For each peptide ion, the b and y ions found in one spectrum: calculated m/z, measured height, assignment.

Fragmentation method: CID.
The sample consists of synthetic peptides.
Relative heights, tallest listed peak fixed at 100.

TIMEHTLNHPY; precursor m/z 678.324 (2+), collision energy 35
215.139	8	b2
279.134	80	y2
306.644	1	b5++
322.164	1	y5++
346.180	4	b3
357.168	10	b6++
413.710	1	b7++
416.193	8	y3
441.217	11	y7++
470.731	2	b8++
475.222	10	b4
505.738	3	y8++
530.236	18	y4
539.261	20	b9++
571.258	100	y9++
587.787	17	b10++
612.281	40	b5
627.800	9	y10++
643.320	78	y5
713.329	17	b6
744.367	39	y6
826.413	12	b7
881.426	38	y7
940.456	22	b8
1010.469	23	y8
1077.515	94	b9
1141.510	32	y9
1254.594	1	y10

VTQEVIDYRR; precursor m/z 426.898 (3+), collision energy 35
166.114	1	y2++
175.119	3	y1
201.123	29	b2
247.645	100	y3++
305.159	3	y4++
329.182	1	b3
331.220	1	y2
361.701	7	y5++
411.235	10	y6++
458.225	2	b4
475.756	33	y7++
494.283	2	y3
552.788	1	b9++
557.293	2	b5
590.309	77	y9++
609.310	1	y4
670.377	2	b6
722.394	1	y5
785.404	7	b7
821.463	1	y6

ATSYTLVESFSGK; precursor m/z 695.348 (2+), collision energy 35
204.134	3	y2
260.124	1	b3
291.166	19	y3
377.193	5	y7++
423.187	4	b4
438.235	36	y4
484.258	1	y9++
524.235	11	b5
525.267	52	y5
565.790	2	y10++
609.306	12	y11++
637.319	36	b6
654.309	88	y6
659.830	2	y12++
736.388	23	b7
753.378	100	y7
865.430	23	b8
866.462	59	y8
952.462	19	b9
967.509	55	y9
1099.531	9	b10
1130.573	15	y10
1186.563	14	b11
1217.605	31	y11
1243.584	1	b12
1318.652	1	y12

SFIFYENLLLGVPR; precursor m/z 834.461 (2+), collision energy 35
235.108	1	b2
272.172	48	y2
348.192	2	b3
371.240	16	y3
384.261	1	y7++
428.262	48	y4
441.282	1	y8++
495.260	2	b4
541.346	27	y5
587.335	1	y10++
654.430	13	y6
658.324	3	b5
660.869	2	y11++
717.411	3	y12++
767.514	4	y7
787.366	4	b6
790.945	1	y13++
881.557	11	y8
901.409	2	b7
1010.599	10	y9
1014.493	8	b8
1127.577	17	b9
1173.663	8	y10
1240.661	38	b10
1297.683	22	b11
1320.731	6	y11
1396.751	100	b12
1433.815	1	y12
1493.804	1	b13

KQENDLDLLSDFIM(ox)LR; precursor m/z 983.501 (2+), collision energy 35
288.203	2	y2
386.203	5	b3
435.238	11	y3
500.246	3	b4
535.280	1	b9++
548.323	7	y4
562.313	1	y9++
615.273	26	b5
636.309	1	b11++
676.368	1	y11++
695.391	64	y5
709.844	2	b12++
728.357	17	b6
766.386	1	b13++
810.418	24	y6
843.384	73	b7
855.424	3	y14++
896.445	2	b15++
897.450	100	y7
919.454	27	y15++
956.468	30	b8
1010.534	54	y8
1069.552	50	b9
1123.618	97	y9
1156.584	14	b10
1238.645	56	y10
1271.611	59	b11
1351.729	54	y11
1418.680	7	b12
1466.756	15	y12
1531.764	17	b13
1580.799	21	y13
1678.799	5	b14
1709.841	21	y14
1791.883	8	b15
1837.900	4	y15

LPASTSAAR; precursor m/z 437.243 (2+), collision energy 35
175.119	1	y1
202.616	1	y4++
211.144	7	b2
246.156	1	y2
253.140	1	y5++
282.181	4	b3
296.656	1	y6++
317.193	1	y3
332.175	1	y7++
369.213	2	b4
380.701	100	y8++
404.225	4	y4
470.261	1	b5
505.273	6	y5
557.293	1	b6
592.305	13	y6
628.330	1	b7
663.342	29	y7
699.367	1	b8
760.395	6	y8

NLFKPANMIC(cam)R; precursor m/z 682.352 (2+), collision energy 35
228.134	3	b2
335.150	1	y2
336.197	1	b6++
347.162	1	y5++
375.203	20	b3
431.207	2	y7++
448.234	1	y3
458.739	1	b8++
495.255	10	y8++
503.298	1	b4
515.281	1	b9++
568.789	13	y9++
579.274	1	y4
595.296	1	b10++
600.350	1	b5
625.331	4	y10++
671.388	1	b6
693.317	2	y5
764.354	2	y6
785.430	1	b7
861.407	100	y7
916.471	1	b8
989.502	14	y8
1029.555	1	b9
1136.570	6	y9
1189.586	1	b10